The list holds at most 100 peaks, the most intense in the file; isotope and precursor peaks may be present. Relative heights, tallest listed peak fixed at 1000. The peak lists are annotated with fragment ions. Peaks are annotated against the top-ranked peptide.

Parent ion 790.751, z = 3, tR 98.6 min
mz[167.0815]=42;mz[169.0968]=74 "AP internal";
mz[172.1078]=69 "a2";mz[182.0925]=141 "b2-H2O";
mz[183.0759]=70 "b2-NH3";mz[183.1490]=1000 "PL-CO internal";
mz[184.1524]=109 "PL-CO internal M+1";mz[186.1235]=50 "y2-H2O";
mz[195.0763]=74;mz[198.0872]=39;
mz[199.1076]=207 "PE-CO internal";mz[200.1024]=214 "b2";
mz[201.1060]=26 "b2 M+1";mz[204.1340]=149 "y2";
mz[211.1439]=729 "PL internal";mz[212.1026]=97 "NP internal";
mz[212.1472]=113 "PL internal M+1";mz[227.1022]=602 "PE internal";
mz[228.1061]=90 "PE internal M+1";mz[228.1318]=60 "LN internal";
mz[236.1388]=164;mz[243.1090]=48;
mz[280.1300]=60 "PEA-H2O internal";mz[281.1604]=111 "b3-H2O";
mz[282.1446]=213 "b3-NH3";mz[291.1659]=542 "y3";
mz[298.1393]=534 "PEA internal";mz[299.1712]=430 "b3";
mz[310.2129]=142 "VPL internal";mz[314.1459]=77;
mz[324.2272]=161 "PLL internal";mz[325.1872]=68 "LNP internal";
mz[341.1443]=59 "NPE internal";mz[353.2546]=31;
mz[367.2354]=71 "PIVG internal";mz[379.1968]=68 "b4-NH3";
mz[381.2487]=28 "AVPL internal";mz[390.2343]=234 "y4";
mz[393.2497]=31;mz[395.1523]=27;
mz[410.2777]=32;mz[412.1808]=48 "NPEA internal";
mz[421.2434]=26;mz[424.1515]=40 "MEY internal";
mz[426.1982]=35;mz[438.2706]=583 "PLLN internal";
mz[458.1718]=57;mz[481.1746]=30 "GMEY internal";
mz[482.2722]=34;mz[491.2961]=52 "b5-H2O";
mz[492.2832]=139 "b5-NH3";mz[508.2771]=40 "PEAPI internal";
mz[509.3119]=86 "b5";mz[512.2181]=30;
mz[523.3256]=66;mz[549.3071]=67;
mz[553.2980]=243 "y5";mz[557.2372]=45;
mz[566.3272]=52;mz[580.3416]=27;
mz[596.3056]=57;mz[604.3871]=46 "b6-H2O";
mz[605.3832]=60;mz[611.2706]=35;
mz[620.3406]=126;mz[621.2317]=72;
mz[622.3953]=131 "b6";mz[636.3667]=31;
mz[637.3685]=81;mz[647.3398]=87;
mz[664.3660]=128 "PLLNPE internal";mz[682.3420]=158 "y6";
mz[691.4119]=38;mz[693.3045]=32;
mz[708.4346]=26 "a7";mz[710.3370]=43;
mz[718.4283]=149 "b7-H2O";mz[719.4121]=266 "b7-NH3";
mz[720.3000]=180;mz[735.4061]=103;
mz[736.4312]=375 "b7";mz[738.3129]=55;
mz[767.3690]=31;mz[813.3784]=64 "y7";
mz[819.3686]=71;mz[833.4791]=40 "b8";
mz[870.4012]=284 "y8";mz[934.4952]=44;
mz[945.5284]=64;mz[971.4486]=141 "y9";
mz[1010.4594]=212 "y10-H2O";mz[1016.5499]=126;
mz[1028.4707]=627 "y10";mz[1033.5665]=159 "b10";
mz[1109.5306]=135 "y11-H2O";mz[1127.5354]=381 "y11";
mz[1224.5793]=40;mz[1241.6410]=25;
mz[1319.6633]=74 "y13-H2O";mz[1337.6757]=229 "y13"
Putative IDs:
- QAVPLLNPEAPIVGTGMEYVSGK 0.99
PTMs: none; Elemental formula: C106H172N26O33S; Explained intensity: 83%; Cleavages seen: 17 of 22; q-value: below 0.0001; From protein: DNA-directed RNA polymerase subunit beta (rpoB, A0A0B6AKT8); Position in protein: 646-668; Species: Priestia megaterium; Order not fixed by the main ion series: Q1-A2, P4-L5, E9-A10, P11-I12, G22-K23

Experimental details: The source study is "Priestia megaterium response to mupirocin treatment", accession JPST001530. The sample derives from Priestia megaterium NBRC 15308 = ATCC 14581. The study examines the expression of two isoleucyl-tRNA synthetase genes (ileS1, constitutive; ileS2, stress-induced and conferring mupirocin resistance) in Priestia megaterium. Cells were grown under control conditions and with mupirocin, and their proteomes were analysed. Sample details: strain: NBRC 15308 (ATCC 14581). Peptides were produced with trypsin as the protease. Spectra were acquired on Q Exactive.